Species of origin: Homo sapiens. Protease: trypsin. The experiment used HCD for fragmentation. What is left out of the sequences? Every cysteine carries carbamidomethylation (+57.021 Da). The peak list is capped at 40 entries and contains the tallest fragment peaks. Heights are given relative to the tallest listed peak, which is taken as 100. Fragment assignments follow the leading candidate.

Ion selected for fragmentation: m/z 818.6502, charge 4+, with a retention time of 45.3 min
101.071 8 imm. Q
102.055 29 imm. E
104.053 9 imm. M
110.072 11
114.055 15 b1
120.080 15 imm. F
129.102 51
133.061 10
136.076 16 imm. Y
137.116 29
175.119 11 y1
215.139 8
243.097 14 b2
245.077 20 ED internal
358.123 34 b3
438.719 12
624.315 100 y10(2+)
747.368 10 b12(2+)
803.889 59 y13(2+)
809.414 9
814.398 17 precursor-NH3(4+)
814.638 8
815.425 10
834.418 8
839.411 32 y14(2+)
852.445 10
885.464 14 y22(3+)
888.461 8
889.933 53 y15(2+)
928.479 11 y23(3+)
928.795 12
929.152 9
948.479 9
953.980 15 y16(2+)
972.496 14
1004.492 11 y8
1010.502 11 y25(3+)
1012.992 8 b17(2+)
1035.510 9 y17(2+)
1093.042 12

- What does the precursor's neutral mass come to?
  Evaluating 4 × (m/z − 1.00728) gives 3270.572 Da.

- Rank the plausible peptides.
  [+42.0106]-AEDMETKIKNYKTAPFDSRFPNQNQTR [99%]